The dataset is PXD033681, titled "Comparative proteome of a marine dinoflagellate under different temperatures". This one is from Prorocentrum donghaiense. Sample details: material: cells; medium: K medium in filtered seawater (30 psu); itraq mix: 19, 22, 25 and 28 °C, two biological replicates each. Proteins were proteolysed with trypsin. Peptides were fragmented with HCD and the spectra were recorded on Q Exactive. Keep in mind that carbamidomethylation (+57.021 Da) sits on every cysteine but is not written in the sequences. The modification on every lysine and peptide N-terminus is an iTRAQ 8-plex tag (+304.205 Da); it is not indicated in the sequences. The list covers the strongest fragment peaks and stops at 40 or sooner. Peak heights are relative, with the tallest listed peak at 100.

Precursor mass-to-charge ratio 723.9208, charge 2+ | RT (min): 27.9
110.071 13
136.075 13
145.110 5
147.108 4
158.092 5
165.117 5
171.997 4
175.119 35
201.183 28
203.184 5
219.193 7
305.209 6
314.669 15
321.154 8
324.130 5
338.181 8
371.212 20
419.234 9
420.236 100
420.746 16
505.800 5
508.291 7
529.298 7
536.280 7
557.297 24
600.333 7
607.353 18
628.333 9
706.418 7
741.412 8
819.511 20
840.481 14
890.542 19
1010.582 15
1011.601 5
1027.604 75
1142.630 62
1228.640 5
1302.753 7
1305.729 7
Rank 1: DHALVVAVYR
Est. probability: 99%
Calculated mass: 1445.8298 Da; Precursor error: -1.9 ppm; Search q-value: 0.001; Source protein: rRNA 2'-O-methyltransferase fibrillarin (PCOR1329_LOCUS78496, A0ABN9XSI9); Protein positions: 346-355; Order not shown by the fragments: none
Assigned peaks: 110.071 is immonium H, 136.075 is immonium Y, 158.092 is y1-17, 175.119 is y1, 305.209 is tag ion, 321.154 is y2-17, 338.181 is y2, 420.236 is b1, 420.746 is b5^2, 505.800 is b7^2, 508.291 is y4, 529.298 is a2, 557.297 is b2, 600.333 is a3, 607.353 is y5, 628.333 is b3, 706.418 is y6, 741.412 is b4, 819.511 is y7, 840.481 is b5, 890.542 is y8, 1010.582 is b7, 1027.604 is y9